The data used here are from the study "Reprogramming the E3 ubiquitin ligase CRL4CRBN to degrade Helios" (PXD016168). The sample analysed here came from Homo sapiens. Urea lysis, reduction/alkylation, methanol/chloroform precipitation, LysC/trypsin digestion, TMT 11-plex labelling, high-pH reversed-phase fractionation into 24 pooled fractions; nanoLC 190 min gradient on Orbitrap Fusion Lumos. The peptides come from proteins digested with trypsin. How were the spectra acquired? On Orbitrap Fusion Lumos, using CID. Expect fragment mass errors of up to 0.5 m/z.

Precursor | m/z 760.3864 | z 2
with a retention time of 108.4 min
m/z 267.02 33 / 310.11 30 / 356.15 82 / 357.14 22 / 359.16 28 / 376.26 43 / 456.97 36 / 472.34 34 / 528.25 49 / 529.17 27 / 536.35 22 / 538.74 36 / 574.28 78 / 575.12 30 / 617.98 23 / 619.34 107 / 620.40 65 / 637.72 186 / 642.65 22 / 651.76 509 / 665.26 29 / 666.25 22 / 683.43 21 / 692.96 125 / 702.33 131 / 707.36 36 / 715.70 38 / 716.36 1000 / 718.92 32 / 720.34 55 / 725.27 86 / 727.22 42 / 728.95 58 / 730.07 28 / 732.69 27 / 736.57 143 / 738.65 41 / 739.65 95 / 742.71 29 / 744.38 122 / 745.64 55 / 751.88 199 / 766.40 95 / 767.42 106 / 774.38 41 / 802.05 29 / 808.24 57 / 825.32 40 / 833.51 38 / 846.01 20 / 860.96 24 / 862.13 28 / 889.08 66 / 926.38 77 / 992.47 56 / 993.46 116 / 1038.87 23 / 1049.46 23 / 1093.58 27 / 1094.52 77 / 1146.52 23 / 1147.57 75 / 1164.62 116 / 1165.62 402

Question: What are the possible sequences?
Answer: [TMT6plex]-EIFFPETAHEA (very high)

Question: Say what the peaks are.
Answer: y3 356.15; y3 iso1 357.14; b1 359.16; b2 472.34; y5 528.25; b3 619.34; b9^2+ 651.76; b10^2+ 716.36; b4 766.40; b6 992.47; b7 1093.58; b8-H2O 1146.52; b8 1164.62

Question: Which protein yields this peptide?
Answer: Phosphomannomutase 1 (PMM1, Q92871), residues 252 to 262.

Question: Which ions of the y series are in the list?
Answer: y3 and y5.

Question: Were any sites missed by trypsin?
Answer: Zero missed sites.

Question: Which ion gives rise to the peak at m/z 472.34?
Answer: The ion b2 accounts for m/z 472.34: the first 2 residues (EI), charge 1+.